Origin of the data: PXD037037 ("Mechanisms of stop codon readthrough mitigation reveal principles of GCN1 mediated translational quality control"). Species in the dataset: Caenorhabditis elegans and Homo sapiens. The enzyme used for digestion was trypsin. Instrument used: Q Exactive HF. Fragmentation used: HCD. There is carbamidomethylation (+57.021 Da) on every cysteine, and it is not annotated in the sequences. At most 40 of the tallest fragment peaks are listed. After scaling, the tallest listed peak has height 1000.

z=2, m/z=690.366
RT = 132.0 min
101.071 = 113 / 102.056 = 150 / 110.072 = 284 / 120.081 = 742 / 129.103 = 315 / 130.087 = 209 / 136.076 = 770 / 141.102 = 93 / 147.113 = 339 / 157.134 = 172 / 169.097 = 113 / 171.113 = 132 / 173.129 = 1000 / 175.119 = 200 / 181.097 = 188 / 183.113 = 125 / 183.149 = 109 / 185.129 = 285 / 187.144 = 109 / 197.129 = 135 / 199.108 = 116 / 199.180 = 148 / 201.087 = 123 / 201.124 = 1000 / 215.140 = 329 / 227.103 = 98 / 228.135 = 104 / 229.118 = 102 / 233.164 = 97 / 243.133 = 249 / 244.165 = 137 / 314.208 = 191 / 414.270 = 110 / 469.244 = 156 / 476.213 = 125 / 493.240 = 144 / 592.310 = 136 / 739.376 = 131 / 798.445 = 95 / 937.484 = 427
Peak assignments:
| m/z | ion |
|---|---|
| 101.071 | immonium Q |
| 102.056 | immonium E |
| 120.081 | immonium F |
| 129.103 | y1-H2O |
| 130.087 | y1-NH3 |
| 147.113 | y1 |
| 171.113 | int. PT-CO |
| 173.129 | a2 |
| 181.097 | int. PT-H2O |
| 183.113 | b2-H2O |
| 199.108 | int. PT |
| 201.124 | b2 |
| 215.140 | int. LE-CO |
| 227.103 | int. EP |
| 243.133 | int. LE |
| 314.208 | b3 |
| 469.244 | y7++ |
| 476.213 | y3-NH3 |
| 493.240 | y3 |
| 592.310 | y4 |
| 739.376 | y5 |
| 937.484 | y7 |
Proposed sequence: SILEPTFVW[+31.9898]QK
Confidence: 90%
Modifications: dioxidation on W9 | Elemental formula: C65H98N14O19 | Theoretical neutral mass: 1378.7133 Da | Matched intensity: 67% | From protein: Disorganized muscle protein 1 (dim-1, Q18066) | Residues: 447-457 | Protein's organism: Caenorhabditis elegans | Observed mass: 1378.717 Da | Order taken from the database: S1-I2, P5-T6, W9-Q10